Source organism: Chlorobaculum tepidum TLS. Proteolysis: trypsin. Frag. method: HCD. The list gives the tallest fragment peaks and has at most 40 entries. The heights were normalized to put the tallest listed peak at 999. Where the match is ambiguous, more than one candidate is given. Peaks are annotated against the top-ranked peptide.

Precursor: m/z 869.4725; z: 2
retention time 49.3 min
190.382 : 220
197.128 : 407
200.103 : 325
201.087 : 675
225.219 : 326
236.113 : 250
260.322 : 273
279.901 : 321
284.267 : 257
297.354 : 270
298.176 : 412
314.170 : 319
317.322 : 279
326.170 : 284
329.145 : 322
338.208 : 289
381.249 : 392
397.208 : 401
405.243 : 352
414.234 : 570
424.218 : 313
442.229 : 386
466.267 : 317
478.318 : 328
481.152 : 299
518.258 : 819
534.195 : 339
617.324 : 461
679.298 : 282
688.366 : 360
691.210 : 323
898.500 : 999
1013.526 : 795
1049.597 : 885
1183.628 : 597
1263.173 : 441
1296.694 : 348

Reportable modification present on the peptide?
No, none.

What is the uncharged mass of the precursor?
It comes to 1736.930 Da, via (m/z − 1.00728) × 2.

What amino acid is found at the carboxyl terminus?
Lysine [K].

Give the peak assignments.
898.50,y9
518.26,y5
1013.53,y10
1183.63,y12
414.23,a5
617.32,y6
397.21,internal DPLA
381.25,internal PLAV
442.23,b5
688.37,y7
200.10,b3
329.15,b4
314.17,internal AEL
424.22,b5-H2O
326.17,internal IDP

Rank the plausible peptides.
GAAELLGIDPLAVANEGK [99%]

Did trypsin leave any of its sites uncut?
None were missed.